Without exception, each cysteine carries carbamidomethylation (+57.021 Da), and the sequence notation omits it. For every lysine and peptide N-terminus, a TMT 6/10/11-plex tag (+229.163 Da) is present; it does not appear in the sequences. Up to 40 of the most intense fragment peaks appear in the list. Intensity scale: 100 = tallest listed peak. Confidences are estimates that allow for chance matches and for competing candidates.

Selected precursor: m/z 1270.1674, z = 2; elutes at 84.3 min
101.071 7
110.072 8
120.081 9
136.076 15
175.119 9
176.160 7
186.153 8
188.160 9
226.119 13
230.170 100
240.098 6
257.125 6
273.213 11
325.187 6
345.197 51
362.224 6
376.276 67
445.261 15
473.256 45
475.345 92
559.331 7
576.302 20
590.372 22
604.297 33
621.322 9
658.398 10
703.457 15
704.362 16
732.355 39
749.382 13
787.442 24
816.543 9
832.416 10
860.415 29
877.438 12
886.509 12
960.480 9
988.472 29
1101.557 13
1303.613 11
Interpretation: DQMQQQLSDYEQLLDVK - 0.99
Monoisotopic mass: 2538.3041 Da
Precursor mass error: +6.3 ppm
Matched intensity: 79%
Bonds covered: 13 of 16
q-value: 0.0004
Protein: Lamin-B1 (Lmnb1, P14733)
Position in protein: 352-368
Organism: Mus musculus
Stretches of unproven order: S8-D9, Y10-Q12
Annotation: 101.071 = imm. Q | 136.076 = imm. Y | 230.170 = tag ion | 257.125 = internal QQ | 345.197 = b1 | 376.276 = y1 | 445.261 = a2 | 473.256 = b2 | 475.345 = y2 | 576.302 = a3 | 590.372 = y3 | 604.297 = b3 | 703.457 = y4 | 704.362 = a4 | 732.355 = b4 | 816.543 = y5 | 832.416 = a5 | 860.415 = b5 | 960.480 = a6 | 988.472 = b6 | 1101.557 = b7 | 1303.613 = b9

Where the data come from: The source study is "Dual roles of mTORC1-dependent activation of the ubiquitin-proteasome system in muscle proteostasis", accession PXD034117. Sampled organism(s): Mus musculus. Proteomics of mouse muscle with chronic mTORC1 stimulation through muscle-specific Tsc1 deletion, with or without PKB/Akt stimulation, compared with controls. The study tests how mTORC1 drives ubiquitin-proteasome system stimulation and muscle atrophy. Sample details: material: skeletal muscle. Proteolysis: trypsin. The spectra were recorded on Q Exactive HF.